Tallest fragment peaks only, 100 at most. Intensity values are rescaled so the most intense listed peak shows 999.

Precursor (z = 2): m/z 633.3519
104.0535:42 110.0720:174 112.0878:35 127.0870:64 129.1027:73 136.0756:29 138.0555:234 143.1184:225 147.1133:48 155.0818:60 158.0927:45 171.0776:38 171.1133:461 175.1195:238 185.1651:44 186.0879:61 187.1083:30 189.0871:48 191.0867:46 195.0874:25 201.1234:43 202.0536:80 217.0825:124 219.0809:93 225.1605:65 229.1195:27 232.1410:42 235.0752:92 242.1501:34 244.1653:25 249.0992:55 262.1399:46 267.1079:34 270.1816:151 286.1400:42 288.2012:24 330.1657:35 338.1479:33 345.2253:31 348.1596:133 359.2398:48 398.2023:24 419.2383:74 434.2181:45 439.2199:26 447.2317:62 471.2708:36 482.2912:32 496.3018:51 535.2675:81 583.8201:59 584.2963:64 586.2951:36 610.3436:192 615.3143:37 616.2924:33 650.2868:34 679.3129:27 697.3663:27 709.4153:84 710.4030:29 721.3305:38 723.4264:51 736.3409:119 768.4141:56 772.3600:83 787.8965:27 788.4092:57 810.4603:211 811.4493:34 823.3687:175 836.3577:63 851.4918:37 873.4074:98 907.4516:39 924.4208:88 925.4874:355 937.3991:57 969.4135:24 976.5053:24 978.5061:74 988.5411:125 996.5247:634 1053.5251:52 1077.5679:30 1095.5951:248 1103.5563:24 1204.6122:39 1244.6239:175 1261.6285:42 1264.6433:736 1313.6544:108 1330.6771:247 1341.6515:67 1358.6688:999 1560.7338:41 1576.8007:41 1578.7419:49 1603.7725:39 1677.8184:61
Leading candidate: VAVADTVNHAIR (firm)
Modified residues: none | Elemental formula: C54H92N18O17 | Theoretical neutral mass: 1264.6888 Da | Backbone bonds with an ion: 11 of 11 | Source protein: Thiol-disulfide oxidoreductase YkuV (ykuV, A0ABY3Z2H3) | Species: Streptomyces rimosus
Ion assignments: H immonium at 110.0720, R-NH3 immonium at 112.0878, a2+ at 143.1184, y1-NH3+ at 158.0927, b2+ at 171.1133, y1+ at 175.1195, int AVA at 242.1501, b3+ at 270.1816, int VAD at 286.1400, y2+ at 288.2012, y3+ at 359.2398, y4+ at 496.3018, y11++ at 583.8201, y5+ at 610.3436, y6+ at 709.4153, y7+ at 810.4603, y8+ at 925.4874, b10+ at 978.5061, y9+ at 996.5247, y10+ at 1095.5951

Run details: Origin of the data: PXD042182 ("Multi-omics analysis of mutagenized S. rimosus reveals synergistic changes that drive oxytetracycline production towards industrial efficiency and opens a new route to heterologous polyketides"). The origin of the sample is Streptomyces rimosus subsp. rimosus. Experimental condition: material: cells. Cleavage enzyme: trypsin. Note that the instrument was Q Exactive HF. The peak lists were processed by MaxQuant, which moves fragments of known charge to their 1+ m/z.